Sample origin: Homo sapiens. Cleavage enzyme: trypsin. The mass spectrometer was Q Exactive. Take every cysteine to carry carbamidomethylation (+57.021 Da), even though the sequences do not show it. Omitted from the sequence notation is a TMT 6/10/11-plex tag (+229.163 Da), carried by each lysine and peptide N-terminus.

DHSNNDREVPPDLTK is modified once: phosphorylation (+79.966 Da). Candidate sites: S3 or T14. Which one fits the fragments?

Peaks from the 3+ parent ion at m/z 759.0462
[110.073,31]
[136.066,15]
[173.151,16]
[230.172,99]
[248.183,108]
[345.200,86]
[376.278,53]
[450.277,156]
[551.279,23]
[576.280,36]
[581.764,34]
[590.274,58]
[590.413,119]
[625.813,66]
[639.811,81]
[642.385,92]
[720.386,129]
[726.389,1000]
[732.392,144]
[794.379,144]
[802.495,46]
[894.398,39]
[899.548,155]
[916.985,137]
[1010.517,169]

The modification must be on S3, not on T14, to fit y6++ at 450.277, y3+ at 590.413 and y6+ at 899.548. Assigned site S3: DHS[Phospho]NNDREVPPDLTK.

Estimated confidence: 99%
Annotated peaks: 110.073 = H immonium, 230.172 = cleaved tag, 345.200 = b1+, 376.278 = y1+, 450.277 = y6++, 551.279 = b3-H3PO4+, 590.274 = b8-H3PO4++, 590.413 = y3+, 639.811 = b9-H3PO4++, 642.385 = y9++, 726.389 = p-H3PO4+++, 794.379 = b12-H3PO4++, 802.495 = y5+, 894.398 = b6-H3PO4+, 899.548 = y6+, 916.985 = y14-H3PO4++